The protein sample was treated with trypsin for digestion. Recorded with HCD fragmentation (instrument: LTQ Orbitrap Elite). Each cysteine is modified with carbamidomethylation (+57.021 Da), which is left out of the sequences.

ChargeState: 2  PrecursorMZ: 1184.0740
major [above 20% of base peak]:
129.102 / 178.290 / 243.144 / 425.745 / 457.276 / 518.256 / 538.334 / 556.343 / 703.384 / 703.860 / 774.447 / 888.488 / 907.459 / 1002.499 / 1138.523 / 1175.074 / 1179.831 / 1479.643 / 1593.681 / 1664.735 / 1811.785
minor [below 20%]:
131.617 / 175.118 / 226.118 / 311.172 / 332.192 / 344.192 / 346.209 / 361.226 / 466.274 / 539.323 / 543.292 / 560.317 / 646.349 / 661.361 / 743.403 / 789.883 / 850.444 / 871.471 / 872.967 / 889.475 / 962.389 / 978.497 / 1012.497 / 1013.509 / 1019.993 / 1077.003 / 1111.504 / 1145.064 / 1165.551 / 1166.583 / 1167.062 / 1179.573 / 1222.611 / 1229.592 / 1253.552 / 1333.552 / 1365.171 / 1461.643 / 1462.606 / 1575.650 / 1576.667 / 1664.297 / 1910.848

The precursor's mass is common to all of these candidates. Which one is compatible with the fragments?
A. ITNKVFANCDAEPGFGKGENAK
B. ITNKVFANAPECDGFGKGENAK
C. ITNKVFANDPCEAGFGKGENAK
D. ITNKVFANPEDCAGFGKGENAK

Selected: D, ITNKVFANPEDCAGFGKGENAK. Matched b and y ions by option: 17 for A, 17 for B, 18 for C and 20 for D.

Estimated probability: 0.99
Peaks accounted for:
y1-H2O 129.102
internal NK 243.144
b3-H2O 311.172
y3 332.192
internal TNK 344.192
b4 457.276
y5 518.256
b5-H2O 538.334
b5-NH3 539.323
b5 556.343
y6 646.349
b7 774.447
y8 850.444
b8-NH3 871.471
b8 888.488
y9 907.459
y10 978.497
y19 2+ 1019.993
y20 2+ 1077.003
y11 1138.523
precursor-H2O 2+ 1175.074
b11 1229.592
y12 1253.552
y14-H2O 1461.643
y14-NH3 1462.606
y14 1479.643
y15-NH3 1576.667
y15 1593.681
y16 1664.735
y17 1811.785
y18 1910.848